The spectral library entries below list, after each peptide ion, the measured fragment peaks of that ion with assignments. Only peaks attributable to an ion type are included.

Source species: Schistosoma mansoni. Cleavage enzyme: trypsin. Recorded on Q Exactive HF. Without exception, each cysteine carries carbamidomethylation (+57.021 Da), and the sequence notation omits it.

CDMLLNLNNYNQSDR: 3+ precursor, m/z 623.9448
136.076;0.628 (immonium Y)
175.118;0.570 (y1)
276.064;0.594 (b2)
341.217;0.101 (int. LLN)
360.157;0.079 (int. DML)
377.178;0.253 (y3)
407.104;0.913 (b3)
455.259;0.329 (int. LNLN)
487.227;0.085 (y4-18)
492.192;0.090 (a4)
505.237;0.333 (y4)
520.187;0.465 (b4)
602.252;0.251 (y5-17)
619.278;1.000 (y5)
633.273;0.094 (b5)
747.307;0.084 (b6)
782.340;0.667 (y6)
843.371;0.070 (b7-17)
860.395;0.067 (b7)
879.362;0.128 (y7-17)
896.383;0.580 (y7)
993.406;0.394 (y8-17)
1010.425;0.515 (y8)
Assignment confidence: firm

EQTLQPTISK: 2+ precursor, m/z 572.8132
84.045;0.411 (immonium E-18)
84.081;0.191 (immonium K-17)
86.097;0.594 (immonium L/I)
101.071;0.141 (immonium Q)
102.055;0.246 (a1)
129.102;0.285 (y1-18)
130.086;0.049 (y1-17)
147.112;0.138 (y1)
171.112;0.028 (int. PT-28)
173.128;0.121 (int. IS-28)
181.097;0.062 (int. PT-18)
187.144;0.134 (int. TL-28)
199.108;0.077 (int. PT)
201.123;0.061 (int. IS)
215.138;0.035 (int. TL)
234.145;0.224 (y2)
240.097;0.259 (b2-18)
241.082;0.126 (b2-17)
242.150;0.048 (int. LQ)
294.182;0.061 (int. PTI-18)
312.192;0.050 (int. PTI)
341.145;0.386 (b3-18)
343.198;0.051 (int. QTL)
347.229;0.100 (y3)
399.225;0.037 (int. PTIS)
440.251;0.036 (int. TLQP)
448.277;0.065 (y4)
454.231;0.038 (b4-18)
527.321;0.043 (y5-18)
545.329;1.000 (y5)
655.373;0.301 (y6-18)
656.359;0.479 (y6-17)
673.391;0.052 (y6)
887.520;0.323 (y8)
Assignment confidence: firm

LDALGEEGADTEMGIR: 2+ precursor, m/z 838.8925
175.119;0.047 (y1)
187.071;0.051 (int. DA)
201.123;0.043 (a2)
229.118;0.320 (b2)
244.092;0.118 (int. GAD)
300.155;0.426 (b3)
345.226;0.075 (y3)
357.176;0.071 (int. DALG)
706.356;0.374 (y6)
821.384;0.146 (y7)
949.439;0.753 (y9)
1078.482;0.541 (y10)
1207.523;0.176 (y11)
1264.547;1.000 (y12)
Assignment confidence: firm

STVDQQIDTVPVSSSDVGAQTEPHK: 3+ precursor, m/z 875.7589
187.107;0.043 (int. VS)
189.087;0.053 (b2)
197.128;0.202 (int. VP)
235.118;0.069 (int. PH)
242.149;0.046 (int. QI)
244.092;0.078 (int. DQ)
257.123;0.033 (int. QQ)
270.145;0.112 (b3-18)
284.160;0.140 (int. PVS)
312.154;0.048 (int. IDT-18)
330.165;0.067 (int. IDT)
343.160;0.056 (int. VDQ)
372.151;0.126 (int. DQQ)
377.129;0.037 (int. SSSD)
381.224;0.366 (y3)
403.183;0.036 (b4)
485.235;0.035 (int. DQQI)
510.262;0.036 (y4)
573.251;0.174 (int. PVSSSD)
611.314;0.078 (y5)
810.412;0.075 (y7)
867.430;0.656 (y8)
966.499;0.240 (y9)
970.447;0.060 (b9-18)
1081.520;0.045 (y10)
1168.557;0.105 (y11)
1255.593;0.097 (y12)
1342.630;0.409 (y13)
1538.740;1.000 (y15)
1835.873;0.055 (y18-18)
Assignment confidence: firm

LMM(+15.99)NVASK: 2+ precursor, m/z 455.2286
72.081;0.151 (immonium V)
84.081;0.125 (immonium K-17)
86.097;1.000 (immonium L/I)
104.053;0.090 (immonium M)
129.102;0.219 (y1-18)
130.086;0.035 (y1-17)
147.113;0.089 (y1)
217.136;0.178 (a2)
234.145;0.089 (y2)
245.131;0.034 (b2)
305.182;0.049 (y3)
361.155;0.080 (int. M(+15.99)NV)
398.689;0.033 (y7^2)
404.250;0.037 (y4)
492.197;0.031 (int. MM(+15.99)NV)
518.295;0.119 (y5)
601.329;0.183 (y6-64)
665.330;0.262 (y6)
732.369;0.141 (y7-64)
Assignment confidence: firm